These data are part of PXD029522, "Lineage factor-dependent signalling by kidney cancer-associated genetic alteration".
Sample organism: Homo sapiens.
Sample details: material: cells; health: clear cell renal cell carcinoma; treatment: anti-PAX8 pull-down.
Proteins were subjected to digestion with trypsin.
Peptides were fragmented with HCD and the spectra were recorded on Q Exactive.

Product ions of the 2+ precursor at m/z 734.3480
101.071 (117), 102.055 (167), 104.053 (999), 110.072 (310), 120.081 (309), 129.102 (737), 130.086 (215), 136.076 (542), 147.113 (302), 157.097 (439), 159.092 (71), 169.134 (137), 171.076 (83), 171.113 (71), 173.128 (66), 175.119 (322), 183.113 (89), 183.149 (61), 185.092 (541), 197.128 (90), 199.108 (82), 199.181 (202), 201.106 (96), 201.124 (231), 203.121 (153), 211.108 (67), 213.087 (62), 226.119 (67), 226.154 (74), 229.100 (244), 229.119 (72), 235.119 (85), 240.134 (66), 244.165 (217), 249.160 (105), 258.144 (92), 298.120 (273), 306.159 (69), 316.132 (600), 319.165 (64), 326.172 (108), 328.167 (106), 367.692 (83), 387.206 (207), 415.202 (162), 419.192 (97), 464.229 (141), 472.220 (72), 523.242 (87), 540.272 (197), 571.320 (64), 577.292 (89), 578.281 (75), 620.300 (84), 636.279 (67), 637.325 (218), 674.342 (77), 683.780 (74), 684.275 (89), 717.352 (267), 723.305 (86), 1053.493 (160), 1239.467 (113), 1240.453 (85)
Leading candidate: SPMVGFDPPPHMR
Certainty: high
Modified residues: none | Calculated mass: 1466.6799 Da | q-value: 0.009 | Observed mass: 1466.681 Da | Order not shown by the fragments: S1-P2, F6-D7, P10-H11
What each peak is: y1 +R 175.119; y2 +M 306.159; y4 +PH 540.272; y5 +P 637.325; y6++ +P 367.692; y9 +GFD 1053.493; b2 +SP 185.092; b3 +M 316.132; b4 +V 415.202; b5 +G 472.220; y4-NH3 523.242; y5-NH3 620.300; y6-NH3 717.352; b3-H2O 298.120; a2 157.097; a4 387.206; internal PM-CO 201.106; internal DP 213.087; internal PM 229.100; internal PH 235.119; internal PMV 328.167; internal VGFD 419.192; M immonium 104.053; H immonium 110.072; F immonium 120.081